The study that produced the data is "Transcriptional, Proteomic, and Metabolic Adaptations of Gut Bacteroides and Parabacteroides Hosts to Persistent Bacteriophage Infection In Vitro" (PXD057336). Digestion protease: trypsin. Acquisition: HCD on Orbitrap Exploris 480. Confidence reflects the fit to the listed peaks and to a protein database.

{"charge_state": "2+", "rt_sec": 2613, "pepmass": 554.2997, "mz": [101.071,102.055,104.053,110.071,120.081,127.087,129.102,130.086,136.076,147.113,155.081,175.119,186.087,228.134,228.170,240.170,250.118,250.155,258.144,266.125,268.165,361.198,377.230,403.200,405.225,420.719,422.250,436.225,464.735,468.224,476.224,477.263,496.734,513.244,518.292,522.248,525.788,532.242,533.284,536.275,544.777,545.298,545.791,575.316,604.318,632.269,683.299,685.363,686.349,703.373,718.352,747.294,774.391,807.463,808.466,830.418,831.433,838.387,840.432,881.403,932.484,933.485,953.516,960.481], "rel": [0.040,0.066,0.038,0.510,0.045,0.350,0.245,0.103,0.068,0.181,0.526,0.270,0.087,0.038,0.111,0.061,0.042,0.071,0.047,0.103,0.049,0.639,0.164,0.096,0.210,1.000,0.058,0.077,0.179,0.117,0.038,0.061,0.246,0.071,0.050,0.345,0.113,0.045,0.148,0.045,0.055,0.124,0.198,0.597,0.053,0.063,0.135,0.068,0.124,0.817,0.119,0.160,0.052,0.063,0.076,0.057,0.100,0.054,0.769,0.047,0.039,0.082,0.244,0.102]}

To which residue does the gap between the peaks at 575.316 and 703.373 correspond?
The gap comes to 128.057. The residue that fits is glutamine (Q), residue mass 128.059.

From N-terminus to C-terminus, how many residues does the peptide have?
Residues: 10.

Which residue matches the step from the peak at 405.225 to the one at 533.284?
They sit 128.059 apart, and that matches glutamine (Q) (residue mass 128.059).

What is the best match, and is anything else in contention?
GPIHQGTLER
Probability: 99%

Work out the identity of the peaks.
{"420.72": "y7 2+", "703.37": "y6", "840.43": "y7", "575.32": "y5", "155.08": "b2", "110.07": "imm(H)", "127.09": "a2", "175.12": "y1", "953.52": "y8", "405.23": "b4", "545.79": "parent-NH3 2+", "377.23": "a4", "533.28": "b5", "545.30": "parent-H2O 2+", "686.35": "y6-NH3", "525.79": "y9 2+", "266.13": "internal-HQ", "186.09": "internal-QG", "933.49": "b9", "250.16": "b3-H2O", "685.36": "y6-H2O", "102.06": "imm(E)", "240.17": "a3", "477.26": "y8 2+", "518.29": "y4", "268.17": "b3", "101.07": "imm(Q)"}